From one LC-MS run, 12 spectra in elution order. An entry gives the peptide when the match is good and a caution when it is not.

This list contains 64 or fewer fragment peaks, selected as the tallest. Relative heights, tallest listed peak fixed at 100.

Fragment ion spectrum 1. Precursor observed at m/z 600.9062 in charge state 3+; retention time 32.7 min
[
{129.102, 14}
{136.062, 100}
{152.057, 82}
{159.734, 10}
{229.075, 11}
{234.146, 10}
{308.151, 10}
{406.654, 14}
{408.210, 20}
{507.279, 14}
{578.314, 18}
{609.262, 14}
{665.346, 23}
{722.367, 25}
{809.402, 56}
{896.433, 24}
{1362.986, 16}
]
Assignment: TS(+79.97)RDTS(+79.97)PSSGSAVSSSK [doubtful]; alternatively TSRDT(+79.97)S(+79.97)PSSGSAVSSSK [doubtful]; alternatively T(+79.97)SRDTS(+79.97)PSSGSAVSSSK [doubtful]; alternatively TS(+79.97)RDT(+79.97)SPSSGSAVSSSK [doubtful]
Too few site-determining ions to place the modification firmly.
Matched peaks, taking the likeliest candidate:
mz,ion
234.146,y2 +SK
408.210,y4 +SS
507.279,y5 +V
578.314,y6 +A
665.346,y7 +S
722.367,y8 +G
809.402,y9 +S
896.433,y10 +S
129.102,y1-H2O

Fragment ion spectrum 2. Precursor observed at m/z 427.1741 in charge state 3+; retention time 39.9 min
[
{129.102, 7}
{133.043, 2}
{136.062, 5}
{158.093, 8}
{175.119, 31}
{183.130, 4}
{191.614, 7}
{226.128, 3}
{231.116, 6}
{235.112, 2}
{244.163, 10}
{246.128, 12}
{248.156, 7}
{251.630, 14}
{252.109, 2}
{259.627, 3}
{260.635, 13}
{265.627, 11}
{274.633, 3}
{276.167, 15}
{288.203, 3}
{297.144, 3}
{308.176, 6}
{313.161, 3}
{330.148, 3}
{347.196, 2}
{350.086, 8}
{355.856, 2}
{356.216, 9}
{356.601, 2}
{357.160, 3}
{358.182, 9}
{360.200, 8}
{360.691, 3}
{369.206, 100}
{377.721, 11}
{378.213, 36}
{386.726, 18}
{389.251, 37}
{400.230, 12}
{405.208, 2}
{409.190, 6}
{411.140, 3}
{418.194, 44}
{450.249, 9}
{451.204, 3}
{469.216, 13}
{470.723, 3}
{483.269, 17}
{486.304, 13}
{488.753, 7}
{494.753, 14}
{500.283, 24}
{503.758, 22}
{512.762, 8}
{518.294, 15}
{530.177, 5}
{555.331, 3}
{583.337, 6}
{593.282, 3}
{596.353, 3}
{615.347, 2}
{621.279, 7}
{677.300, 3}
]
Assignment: SS(+79.97)RSS(+79.97)PELTR [doubtful]; alternatively S(+79.97)SRSS(+79.97)PELTR [doubtful]; alternatively S(+79.97)SRS(+79.97)SPELTR [doubtful]; alternatively SS(+79.97)RS(+79.97)SPELTR [doubtful]
Too few site-determining ions to place the modification firmly.
Matched peaks, taking the likeliest candidate:
mz,ion
175.119,y1 +R
276.167,y2 +T
389.251,y3 +L
518.294,y4 +E
615.347,y5 +P
308.176,y5 2+
411.140,b3 +SS(+79.97)R
158.093,y1-NH3
500.283,y4-H2O
313.161,b3-H3PO4

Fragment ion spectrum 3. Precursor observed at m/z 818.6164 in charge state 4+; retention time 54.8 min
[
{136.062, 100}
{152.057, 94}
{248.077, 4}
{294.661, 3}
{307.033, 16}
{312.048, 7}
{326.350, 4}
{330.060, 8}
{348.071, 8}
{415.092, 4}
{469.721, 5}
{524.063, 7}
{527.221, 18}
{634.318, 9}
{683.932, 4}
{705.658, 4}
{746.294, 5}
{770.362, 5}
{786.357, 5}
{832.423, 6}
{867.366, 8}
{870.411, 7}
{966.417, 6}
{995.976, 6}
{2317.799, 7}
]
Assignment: SGSSHAPQDVSLSYPQHHVGNSS(+79.97)PTSTSPSR [doubtful]; alternatively SGSSHAPQDVSLSYPQHHVGNS(+79.97)SPTSTSPSR [doubtful]; alternatively SGSSHAPQDVSLSY(+79.97)PQHHVGNSSPTSTSPSR [doubtful]; alternatively SGSSHAPQDVSLS(+79.97)YPQHHVGNSSPTSTSPSR [doubtful]
Too few site-determining ions to place the modification firmly.
Matched peaks, taking the likeliest candidate:
mz,ion
634.318,y6
832.423,y8 +PT
527.221,b6
867.366,b9 +PQD
966.417,b10 +V

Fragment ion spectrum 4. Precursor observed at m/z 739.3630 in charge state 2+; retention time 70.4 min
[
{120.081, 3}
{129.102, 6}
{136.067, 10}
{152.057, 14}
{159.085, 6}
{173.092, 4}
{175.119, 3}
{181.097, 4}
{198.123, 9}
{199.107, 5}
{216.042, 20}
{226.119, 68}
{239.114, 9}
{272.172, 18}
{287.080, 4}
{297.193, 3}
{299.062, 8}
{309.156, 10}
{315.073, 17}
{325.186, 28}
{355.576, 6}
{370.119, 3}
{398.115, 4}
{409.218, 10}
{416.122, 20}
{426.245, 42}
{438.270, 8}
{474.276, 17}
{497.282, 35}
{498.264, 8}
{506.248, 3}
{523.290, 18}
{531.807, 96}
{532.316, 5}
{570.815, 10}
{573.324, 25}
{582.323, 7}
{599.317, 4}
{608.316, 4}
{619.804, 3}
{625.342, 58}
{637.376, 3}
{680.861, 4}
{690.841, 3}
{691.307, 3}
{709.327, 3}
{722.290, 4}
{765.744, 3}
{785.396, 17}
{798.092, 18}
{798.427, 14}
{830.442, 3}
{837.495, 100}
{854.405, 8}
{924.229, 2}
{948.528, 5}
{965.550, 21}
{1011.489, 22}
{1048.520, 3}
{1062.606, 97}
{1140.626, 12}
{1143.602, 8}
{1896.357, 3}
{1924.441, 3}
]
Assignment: Y(+79.97)ATPQVIQAPGPR [fairly confident]; alternatively YAT(+79.97)PQVIQAPGPR [doubtful]
Too few site-determining ions to place the modification firmly.
Molecular formula: C63H101N18O21P
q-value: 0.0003
Matched peaks, taking the likeliest candidate:
mz,ion
175.119,y1 +R
272.172,y2 +P
426.245,y4 +PG
497.282,y5 +A
625.342,y6 +Q
837.495,y8 +VI
965.550,y9 +Q
1062.606,y10 +P
531.807,y10 2+
315.073,b2 +Y(+79.97)A
416.122,b3 +T
409.218,y4-NH3
608.316,y6-NH3
948.528,y9-NH3
523.290,y10-NH3 2+
573.324,y11-H2O 2+
398.115,b3-H2O
722.290,b6-H2O
216.042,a1
287.080,a2
173.092,internal AT
181.097,internal TP-H2O
198.123,internal PQ-CO
199.107,internal TP
226.119,internal PQ
325.186,internal PQV
438.270,internal PQVI

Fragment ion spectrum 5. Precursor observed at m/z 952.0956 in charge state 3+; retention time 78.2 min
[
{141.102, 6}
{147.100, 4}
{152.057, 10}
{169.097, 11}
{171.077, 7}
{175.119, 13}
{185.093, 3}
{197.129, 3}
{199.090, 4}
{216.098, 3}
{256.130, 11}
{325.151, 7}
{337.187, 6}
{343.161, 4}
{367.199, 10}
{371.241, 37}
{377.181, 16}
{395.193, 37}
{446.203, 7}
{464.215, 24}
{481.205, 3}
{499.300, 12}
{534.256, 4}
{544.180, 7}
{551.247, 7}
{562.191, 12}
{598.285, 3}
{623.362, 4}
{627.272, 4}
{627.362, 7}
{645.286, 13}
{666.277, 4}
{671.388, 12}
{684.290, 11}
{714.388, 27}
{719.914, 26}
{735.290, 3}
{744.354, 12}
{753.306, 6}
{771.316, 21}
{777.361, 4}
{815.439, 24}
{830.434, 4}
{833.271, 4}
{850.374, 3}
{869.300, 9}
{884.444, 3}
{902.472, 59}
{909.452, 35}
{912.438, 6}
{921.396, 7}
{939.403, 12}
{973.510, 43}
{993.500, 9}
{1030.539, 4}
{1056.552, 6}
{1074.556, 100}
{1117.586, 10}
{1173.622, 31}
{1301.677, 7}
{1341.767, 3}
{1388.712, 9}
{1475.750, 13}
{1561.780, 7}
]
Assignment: (-17.03)-QLS(+79.97)TSSDSPAPASSSSQVTASTSQQPVR [tentative]; alternatively (-17.03)-QLST(+79.97)SSDSPAPASSSSQVTASTSQQPVR [doubtful]; alternatively (-17.03)-QLSTSSDS(+79.97)PAPASSSSQVTASTSQQPVR [doubtful]; alternatively (-17.03)-QLSTS(+79.97)SDSPAPASSSSQVTASTSQQPVR [doubtful]
Too few site-determining ions to place the modification firmly.
Matched peaks, taking the likeliest candidate:
mz,ion
175.119,y1 +R
371.241,y3 +PV
499.300,y4 +Q
627.362,y5 +Q
714.388,y6 +S
815.439,y7 +T
902.472,y8 +S
973.510,y9 +A
1074.556,y10 +T
1173.622,y11 +V
1301.677,y12 +Q
1388.712,y13 +S
1475.750,y14 +S
909.452,y18 2+
993.500,y20 2+ +PA
869.300,b8
1056.552,y10-H2O
395.193,b4-H3PO4
562.191,b5-H2O
684.290,b7-H3PO4
771.316,b8-H3PO4
939.403,b10-H3PO4
197.129,a2
141.102,internal PA-CO
169.097,internal PA
185.093,internal SP
216.098,internal SQ
256.130,internal SPA
337.187,internal PAPA
343.161,internal PASS

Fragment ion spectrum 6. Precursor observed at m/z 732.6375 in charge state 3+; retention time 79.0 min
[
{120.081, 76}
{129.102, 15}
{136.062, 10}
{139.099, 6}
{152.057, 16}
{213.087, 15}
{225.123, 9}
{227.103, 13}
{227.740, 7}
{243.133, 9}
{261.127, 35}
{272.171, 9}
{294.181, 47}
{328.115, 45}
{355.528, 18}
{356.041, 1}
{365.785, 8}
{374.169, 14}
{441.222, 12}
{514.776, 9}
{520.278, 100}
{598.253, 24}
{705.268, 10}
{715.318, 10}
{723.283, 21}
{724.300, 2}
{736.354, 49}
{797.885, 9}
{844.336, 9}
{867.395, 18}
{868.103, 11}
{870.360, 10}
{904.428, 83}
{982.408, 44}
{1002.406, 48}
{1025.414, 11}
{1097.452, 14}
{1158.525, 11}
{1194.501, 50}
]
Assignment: RSQS(+79.97)TTFNPDDMSEPEFK [tentative]; alternatively RS(+79.97)QSTTFNPDDMSEPEFK [tentative]; alternatively RSQST(+79.97)TFNPDDMSEPEFK [doubtful]
Too few site-determining ions to place the modification firmly.
Matched peaks, taking the likeliest candidate:
mz,ion
294.181,y2 +FK
520.278,y4 +PE
736.354,y6 +SE
867.395,y7 +M
1097.452,y9 +DD
1194.501,y10 +P
1002.406,b8
129.102,y1-H2O
441.222,b4-H3PO4
723.283,b6-H2O
870.360,b7-H2O
904.428,b8-H3PO4
213.087,internal PD
227.103,internal EP
328.115,internal PDD
374.169,internal PEF
120.081,immonium F

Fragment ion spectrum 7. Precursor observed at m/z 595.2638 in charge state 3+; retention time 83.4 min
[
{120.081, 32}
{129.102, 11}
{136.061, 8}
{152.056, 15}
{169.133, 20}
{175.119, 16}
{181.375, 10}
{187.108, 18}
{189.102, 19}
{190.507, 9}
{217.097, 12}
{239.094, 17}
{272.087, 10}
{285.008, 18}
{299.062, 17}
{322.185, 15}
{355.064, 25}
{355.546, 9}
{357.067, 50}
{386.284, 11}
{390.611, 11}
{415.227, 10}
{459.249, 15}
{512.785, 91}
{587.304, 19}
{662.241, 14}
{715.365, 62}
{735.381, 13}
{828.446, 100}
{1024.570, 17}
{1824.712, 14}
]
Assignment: SDS(+79.97)FENPVLQQHFR [tentative]; alternatively S(+79.97)DSFENPVLQQHFR [tentative]
Too few site-determining ions to place the modification firmly.
Matched peaks, taking the likeliest candidate:
mz,ion
175.119,y1 +R
322.185,y2 +F
459.249,y3 +H
587.304,y4 +Q
715.365,y5 +Q
828.446,y6 +L
1024.570,y8 +PV
512.785,y8 2+
272.087,b3-H3PO4
662.241,b6-H3PO4
120.081,immonium F

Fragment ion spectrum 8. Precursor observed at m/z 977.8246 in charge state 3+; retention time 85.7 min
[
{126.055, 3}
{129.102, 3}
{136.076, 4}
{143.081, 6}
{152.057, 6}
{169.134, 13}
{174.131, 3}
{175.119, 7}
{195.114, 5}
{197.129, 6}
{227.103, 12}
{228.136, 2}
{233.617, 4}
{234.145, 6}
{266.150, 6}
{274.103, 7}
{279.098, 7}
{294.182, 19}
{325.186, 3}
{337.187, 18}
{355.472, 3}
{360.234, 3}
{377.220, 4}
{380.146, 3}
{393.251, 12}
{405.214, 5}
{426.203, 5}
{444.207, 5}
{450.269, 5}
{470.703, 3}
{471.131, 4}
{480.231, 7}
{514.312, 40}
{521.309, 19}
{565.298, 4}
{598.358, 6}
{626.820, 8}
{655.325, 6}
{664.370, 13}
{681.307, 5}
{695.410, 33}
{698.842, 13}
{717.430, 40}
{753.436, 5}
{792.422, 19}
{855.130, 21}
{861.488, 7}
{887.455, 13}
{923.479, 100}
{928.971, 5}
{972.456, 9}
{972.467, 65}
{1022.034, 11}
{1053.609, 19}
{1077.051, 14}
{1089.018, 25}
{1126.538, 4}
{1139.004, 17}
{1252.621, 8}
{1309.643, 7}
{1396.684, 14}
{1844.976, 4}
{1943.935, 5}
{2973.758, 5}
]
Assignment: AAEPPVVQPVPPAALSGPSGEEGLS(+79.97)PGGKR [fairly confident]
Molecular formula: C125H204N35O44P
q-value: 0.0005
Matched peaks:
mz,ion
175.119,y1 +R
360.234,y3 +GK
514.312,y5 +PG
681.307,y6 +S(+79.97)
426.203,y8 2+ +GL
1943.935,y20
972.467,y20 2+
887.455,y27 3+
143.081,b2 +AA
565.298,b6
664.370,b7 +V
792.422,b8 +Q
753.436,y8-H3PO4
377.220,y8-H3PO4 2+
1252.621,y13-H3PO4
626.820,y13-H3PO4 2+
1309.643,y14-H3PO4
655.325,y14-H3PO4 2+
1396.684,y15-H3PO4
698.842,y15-H3PO4 2+
923.479,y20-H3PO4 2+
169.134,internal PV-CO
195.114,internal PP
197.129,internal PV
227.103,internal EP
228.136,internal VQ
266.150,internal PPA
274.103,internal SGE
294.182,internal PPV
325.186,internal VQP
337.187,internal PPAA
393.251,internal PPVV
450.269,internal PPAAL
521.309,internal PPVVQ

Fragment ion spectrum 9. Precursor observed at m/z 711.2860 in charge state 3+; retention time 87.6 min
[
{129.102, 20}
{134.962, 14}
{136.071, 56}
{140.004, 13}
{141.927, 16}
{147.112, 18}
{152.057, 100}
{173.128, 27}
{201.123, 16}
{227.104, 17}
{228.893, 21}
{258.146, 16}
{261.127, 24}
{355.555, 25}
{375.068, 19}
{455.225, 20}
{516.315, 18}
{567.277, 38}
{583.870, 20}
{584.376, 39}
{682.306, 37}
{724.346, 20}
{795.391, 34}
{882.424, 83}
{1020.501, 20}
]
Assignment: TGS(+79.97)NISGAS(+79.97)SDISLDEQYK [doubtful]; alternatively TGS(+79.97)NISGASS(+79.97)DISLDEQYK [doubtful]; alternatively TGS(+79.97)NIS(+79.97)GASSDISLDEQYK [doubtful]; alternatively T(+79.97)GSNISGAS(+79.97)SDISLDEQYK [doubtful]
Too few site-determining ions to place the modification firmly.
Matched peaks, taking the likeliest candidate:
mz,ion
147.112,y1 +K
567.277,y4 +EQY
682.306,y5 +D
795.391,y6 +L
882.424,y7 +S
129.102,y1-H2O
455.225,b5-H3PO4
258.146,internal ISG

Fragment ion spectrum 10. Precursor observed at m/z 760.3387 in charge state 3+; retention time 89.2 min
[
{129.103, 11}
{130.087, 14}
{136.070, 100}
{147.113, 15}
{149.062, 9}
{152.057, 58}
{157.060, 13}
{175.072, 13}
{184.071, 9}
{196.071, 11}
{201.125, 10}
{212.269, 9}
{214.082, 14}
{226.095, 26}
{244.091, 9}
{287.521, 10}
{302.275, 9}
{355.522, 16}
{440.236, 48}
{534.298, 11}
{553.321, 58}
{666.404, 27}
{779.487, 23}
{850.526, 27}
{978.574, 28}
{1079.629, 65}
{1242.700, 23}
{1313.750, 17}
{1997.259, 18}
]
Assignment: SSSSGS(+79.97)DDYAYTQALLLHQR [tentative]; alternatively SSS(+79.97)SGSDDYAYTQALLLHQR [doubtful]; alternatively SSSS(+79.97)GSDDYAYTQALLLHQR [doubtful]; alternatively SS(+79.97)SSGSDDYAYTQALLLHQR [doubtful]
Too few site-determining ions to place the modification firmly.
Matched peaks, taking the likeliest candidate:
mz,ion
440.236,y3 +HQR
553.321,y4 +L
666.404,y5 +L
779.487,y6 +L
850.526,y7 +A
978.574,y8 +Q
1079.629,y9 +T
1242.700,y10 +Y
1313.750,y11 +A
175.072,b2 +SS
157.060,b2-H2O
244.091,b3-H2O

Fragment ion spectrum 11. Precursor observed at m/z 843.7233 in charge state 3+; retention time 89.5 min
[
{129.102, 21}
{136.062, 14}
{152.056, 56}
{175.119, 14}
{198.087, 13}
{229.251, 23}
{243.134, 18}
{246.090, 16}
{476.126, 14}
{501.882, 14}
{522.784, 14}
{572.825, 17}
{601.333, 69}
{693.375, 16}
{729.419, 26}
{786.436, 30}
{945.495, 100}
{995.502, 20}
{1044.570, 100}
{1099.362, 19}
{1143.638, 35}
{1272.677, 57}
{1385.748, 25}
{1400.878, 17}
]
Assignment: MNSQDS(+79.97)NTSVLEVVSEKPLSER [tentative]; alternatively MNS(+79.97)QDSNTSVLEVVSEKPLSER [tentative]; alternatively MNSQDSNT(+79.97)SVLEVVSEKPLSER [doubtful]
Too few site-determining ions to place the modification firmly.
Matched peaks, taking the likeliest candidate:
mz,ion
175.119,y1 +R
601.333,y5
729.419,y6 +K
945.495,y8 +SE
1044.570,y9 +V
522.784,y9 2+
1143.638,y10 +V
1272.677,y11 +E
1385.748,y12 +L
693.375,y12 2+
786.436,y14 2+ +SV
246.090,b2 +MN
243.134,internal LE

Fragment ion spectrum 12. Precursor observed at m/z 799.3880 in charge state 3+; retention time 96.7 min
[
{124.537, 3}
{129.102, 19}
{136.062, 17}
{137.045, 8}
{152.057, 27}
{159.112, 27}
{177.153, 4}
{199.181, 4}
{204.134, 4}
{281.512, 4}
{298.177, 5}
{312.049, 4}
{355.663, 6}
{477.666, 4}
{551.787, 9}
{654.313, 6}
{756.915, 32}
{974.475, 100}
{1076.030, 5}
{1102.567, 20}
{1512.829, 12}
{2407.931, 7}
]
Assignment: SVSTDNLS(+79.97)PSLLKPFQEGPSGR [doubtful]; alternatively S(+79.97)VSTDNLSPSLLKPFQEGPSGR [doubtful]; alternatively SVS(+79.97)TDNLSPSLLKPFQEGPSGR [doubtful]; alternatively SVST(+79.97)DNLSPSLLKPFQEGPSGR [doubtful]
Too few site-determining ions to place the modification firmly.
Matched peaks, taking the likeliest candidate:
mz,ion
974.475,y9
1102.567,y10 +K
551.787,y10 2+
1512.829,y14
756.915,y14 2+
159.112,a2
298.177,internal PSL

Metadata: Sample: Homo sapiens. The sample was digested using trypsin. Instrument = Q Exactive.